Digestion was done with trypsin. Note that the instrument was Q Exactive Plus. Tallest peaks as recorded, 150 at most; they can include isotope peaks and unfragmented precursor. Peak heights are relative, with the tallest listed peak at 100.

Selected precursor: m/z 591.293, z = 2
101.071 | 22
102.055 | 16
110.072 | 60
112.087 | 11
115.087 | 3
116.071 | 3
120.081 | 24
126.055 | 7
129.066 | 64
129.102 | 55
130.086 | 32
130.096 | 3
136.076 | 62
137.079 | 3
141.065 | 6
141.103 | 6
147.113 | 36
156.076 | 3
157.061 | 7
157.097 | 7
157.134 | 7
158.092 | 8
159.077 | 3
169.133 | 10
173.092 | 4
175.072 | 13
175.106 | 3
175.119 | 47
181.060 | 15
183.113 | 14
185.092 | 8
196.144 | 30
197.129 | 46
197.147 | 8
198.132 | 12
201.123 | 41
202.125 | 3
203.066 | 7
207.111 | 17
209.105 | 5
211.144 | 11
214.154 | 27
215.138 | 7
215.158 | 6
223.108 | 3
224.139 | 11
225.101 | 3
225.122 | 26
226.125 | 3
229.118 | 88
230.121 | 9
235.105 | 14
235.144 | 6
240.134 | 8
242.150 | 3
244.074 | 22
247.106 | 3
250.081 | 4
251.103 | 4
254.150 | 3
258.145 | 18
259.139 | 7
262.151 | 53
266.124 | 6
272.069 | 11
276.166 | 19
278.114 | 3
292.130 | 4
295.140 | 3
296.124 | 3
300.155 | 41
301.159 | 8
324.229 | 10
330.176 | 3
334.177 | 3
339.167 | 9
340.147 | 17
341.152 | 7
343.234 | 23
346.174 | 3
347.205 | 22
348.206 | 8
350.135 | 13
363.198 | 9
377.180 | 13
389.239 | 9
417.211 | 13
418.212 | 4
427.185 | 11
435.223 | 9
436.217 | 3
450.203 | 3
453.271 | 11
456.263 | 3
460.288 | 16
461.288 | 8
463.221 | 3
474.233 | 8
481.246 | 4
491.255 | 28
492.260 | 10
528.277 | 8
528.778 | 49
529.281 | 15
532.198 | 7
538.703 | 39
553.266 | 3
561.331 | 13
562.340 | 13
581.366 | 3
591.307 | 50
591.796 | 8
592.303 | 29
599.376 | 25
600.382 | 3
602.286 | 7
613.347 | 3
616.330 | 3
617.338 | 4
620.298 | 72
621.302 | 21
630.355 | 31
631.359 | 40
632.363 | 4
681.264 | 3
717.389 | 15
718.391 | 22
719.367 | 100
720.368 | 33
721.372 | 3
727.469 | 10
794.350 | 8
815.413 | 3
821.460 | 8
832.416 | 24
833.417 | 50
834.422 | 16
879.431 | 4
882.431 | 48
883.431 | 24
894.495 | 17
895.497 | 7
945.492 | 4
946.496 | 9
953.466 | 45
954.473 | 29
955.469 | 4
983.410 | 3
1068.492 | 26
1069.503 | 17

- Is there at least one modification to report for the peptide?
  Modifications to report: none.

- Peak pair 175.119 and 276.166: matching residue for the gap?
  Observed 101.047, residue mass 101.048, matched to threonine (T).

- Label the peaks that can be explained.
  175.119 is y1 | 276.166 is y2 | 363.198 is y3 | 491.255 is y4 | 620.298 is y5 | 719.367 is y6 | 882.431 is y7 | 953.466 is y8 | 1068.492 is y9 | 229.118 is b2 | 300.155 is b3 | 463.221 is b4 | 158.092 is y1-NH3 | 259.139 is y2-NH3 | 346.174 is y3-NH3 | 474.233 is y4-NH3 | 602.286 is y5-H2O | 201.123 is a2 | 435.223 is a4 | 334.177 is int AYV | 350.135 is int DAY | 101.071 is Q immonium | 102.055 is E immonium | 112.087 is R-NH3 immonium | 136.076 is Y immonium | 137.079 is Y immonium isotope | 202.125 is a2 isotope | 230.121 is b2 isotope | 301.159 is b3 isotope | 492.260 is y4 isotope | 621.302 is y5 isotope | 720.368 is y6 isotope | 721.372 is y6 2nd isotope | 883.431 is y7 isotope | 954.473 is y8 isotope | 955.469 is y8 2nd isotope | 1069.503 is y9 isotope

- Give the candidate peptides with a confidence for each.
  LDAYVEQSTR, probability 99%

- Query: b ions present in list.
  b2, b3 and b4.

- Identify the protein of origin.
  V-type proton ATPase subunit C (AaeL_AAEL005173, Q17AU2), residues 61 to 70 (not unique: other genes encoding it, 3).

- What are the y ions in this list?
  y1, y2, y3, y4, y5, y6, y7, y8 and y9.